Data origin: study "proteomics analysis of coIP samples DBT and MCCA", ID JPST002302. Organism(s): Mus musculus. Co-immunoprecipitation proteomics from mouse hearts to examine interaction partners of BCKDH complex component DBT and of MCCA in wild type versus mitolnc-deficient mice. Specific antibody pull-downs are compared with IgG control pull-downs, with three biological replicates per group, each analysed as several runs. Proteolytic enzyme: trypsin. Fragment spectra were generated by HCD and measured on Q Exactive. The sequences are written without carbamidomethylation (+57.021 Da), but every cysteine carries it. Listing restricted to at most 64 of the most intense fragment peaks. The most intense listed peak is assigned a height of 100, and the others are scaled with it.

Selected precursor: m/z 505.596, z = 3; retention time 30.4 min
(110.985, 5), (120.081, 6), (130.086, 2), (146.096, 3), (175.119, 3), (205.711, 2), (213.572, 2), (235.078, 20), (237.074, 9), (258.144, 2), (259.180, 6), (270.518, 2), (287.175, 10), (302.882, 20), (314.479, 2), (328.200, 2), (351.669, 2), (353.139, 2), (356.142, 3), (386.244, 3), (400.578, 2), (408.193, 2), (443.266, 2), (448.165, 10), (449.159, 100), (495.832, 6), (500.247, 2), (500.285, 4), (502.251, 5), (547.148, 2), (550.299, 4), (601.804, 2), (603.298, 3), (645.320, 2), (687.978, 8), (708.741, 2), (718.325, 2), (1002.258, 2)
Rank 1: [Delta:H(2)C(2)]-IFVGGLSPDTPEEK
Match confidence: 90%
Competing matches: none found
Mods: an acetaldehyde adduct on the N-terminus | Theoretical neutral mass: 1513.7664 Da | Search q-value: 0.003 | From protein: Heterogeneous nuclear ribonucleoprotein D0 (Hnrnpd, Q60668) | Residues: 184-197 | Species: Mus musculus | Measured neutral mass: 1513.766 Da | Order not fixed by the main ion series: I1-F2, L6-S7, P11-K14
Ion assignments: 120.081 [immonium F], 130.086 [y1-NH3], 258.144 [y2-H2O], 259.180 [a2], 287.175 [b2], 386.244 [b3], 408.193 [y7^2], 443.266 [b4], 500.285 [b5], 502.251 [y4], 603.298 [y5], 718.325 [y6]